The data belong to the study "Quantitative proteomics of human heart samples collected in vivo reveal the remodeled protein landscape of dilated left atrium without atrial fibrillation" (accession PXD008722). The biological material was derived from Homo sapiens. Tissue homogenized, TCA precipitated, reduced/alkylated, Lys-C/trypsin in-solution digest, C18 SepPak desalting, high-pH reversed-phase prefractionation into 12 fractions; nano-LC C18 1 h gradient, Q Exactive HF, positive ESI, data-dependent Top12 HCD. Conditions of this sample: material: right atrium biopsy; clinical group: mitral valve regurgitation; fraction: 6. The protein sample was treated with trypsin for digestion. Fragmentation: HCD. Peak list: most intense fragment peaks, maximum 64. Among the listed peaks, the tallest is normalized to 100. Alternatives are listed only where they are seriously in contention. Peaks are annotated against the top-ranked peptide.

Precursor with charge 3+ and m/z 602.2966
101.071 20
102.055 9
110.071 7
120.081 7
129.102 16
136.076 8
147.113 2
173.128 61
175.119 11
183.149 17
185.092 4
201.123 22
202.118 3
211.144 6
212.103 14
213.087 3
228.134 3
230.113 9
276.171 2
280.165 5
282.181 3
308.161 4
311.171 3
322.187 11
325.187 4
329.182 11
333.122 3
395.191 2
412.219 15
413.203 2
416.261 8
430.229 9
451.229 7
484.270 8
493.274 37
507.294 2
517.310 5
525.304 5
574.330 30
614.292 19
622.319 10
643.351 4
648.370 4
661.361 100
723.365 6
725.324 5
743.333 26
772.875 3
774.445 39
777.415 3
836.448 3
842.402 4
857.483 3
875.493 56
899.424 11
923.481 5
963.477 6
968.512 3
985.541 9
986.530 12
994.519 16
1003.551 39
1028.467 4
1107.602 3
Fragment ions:
y1: 175.119
y2: 322.187
y3: 451.229
y4: 614.292
y5: 743.333
y6: 842.402
y7: 899.424
y8: 1028.467
b2: 276.171
b6: 648.370
b7: 777.415
b9: 963.477
y5-H2O: 725.324
imm E: 102.055
imm F: 120.081
imm Y: 136.076
Best hit: FKTTGLEEGVEYEFR
Confidence in the match: 99%
PTMs: none; Chemical formula: C82H121N19O27; Monoisotopic mass: 1803.8679 Da; Error: +0.0 ppm; Bonds covered: 10 of 14; Taxon: Homo sapiens; Measured neutral mass: 1803.868 Da; Order taken from the database: F1-K2, T3-L6